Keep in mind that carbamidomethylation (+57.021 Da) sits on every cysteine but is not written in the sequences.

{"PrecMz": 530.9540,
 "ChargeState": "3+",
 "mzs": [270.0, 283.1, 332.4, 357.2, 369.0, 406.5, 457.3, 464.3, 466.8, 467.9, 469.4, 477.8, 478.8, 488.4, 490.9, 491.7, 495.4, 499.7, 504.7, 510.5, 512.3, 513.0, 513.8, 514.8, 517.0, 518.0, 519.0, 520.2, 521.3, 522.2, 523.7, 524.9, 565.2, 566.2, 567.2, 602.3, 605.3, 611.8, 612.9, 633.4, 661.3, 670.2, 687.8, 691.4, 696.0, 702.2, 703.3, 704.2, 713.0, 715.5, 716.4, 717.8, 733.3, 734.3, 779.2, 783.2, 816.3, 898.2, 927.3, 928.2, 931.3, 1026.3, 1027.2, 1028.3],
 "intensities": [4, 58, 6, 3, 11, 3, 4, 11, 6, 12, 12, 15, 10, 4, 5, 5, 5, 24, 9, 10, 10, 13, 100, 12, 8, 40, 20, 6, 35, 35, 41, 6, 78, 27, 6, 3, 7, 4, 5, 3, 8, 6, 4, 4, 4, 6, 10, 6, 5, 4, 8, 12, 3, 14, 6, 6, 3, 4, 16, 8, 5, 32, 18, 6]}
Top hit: KGLAVEDVDVPVVGGH - 0.99
Mods: none
Calculated mass: 1589.8413 Da
Mass error: -0.7 ppm
Matched intensity: 48%
Backbone bonds with an ion: 8 of 15
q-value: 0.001
Protein match: Malate dehydrogenase (KP509_16G039200, A0A8T2SYX5)
Organism: Ceratopteris richardii
Neutral mass: 1589.840 Da
Residues whose order the peaks leave open: K1-G2, L3-V5, E6-V8, G14-H16
Ions assigned: y3 at 270.0 | y6 2+ at 283.1 | y4 at 369.0 | b9 2+ at 464.3 | y5 at 467.9 | b5 at 469.4 | b10-H2O 2+ at 504.7 | b10 2+ at 513.8 | y6 at 565.2 | y6 M+1 at 566.2 | b13 2+ at 661.3 | y14 2+ at 703.3 | y8 at 779.2 | b9 at 927.3 | b9 M+1 at 928.2 | b10 at 1026.3 | b10 M+1 at 1027.2

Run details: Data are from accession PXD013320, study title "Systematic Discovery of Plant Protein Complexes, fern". The sample originates from Ceratopteris richardii. Native protein complexes of fern (Ceratopteris richardii) frond extract were separated by size exclusion chromatography to profile co-fractionating proteins. Runs are consecutive fractions of a single separation, with no treatment comparison. Sample details: run type: fraction series; material: frond extract; extract: native extract, size exclusion chromatography. Digestion was done with trypsin. Instrument = Orbitrap Fusion. MS2 resolution: low (0.5 m/z tolerance).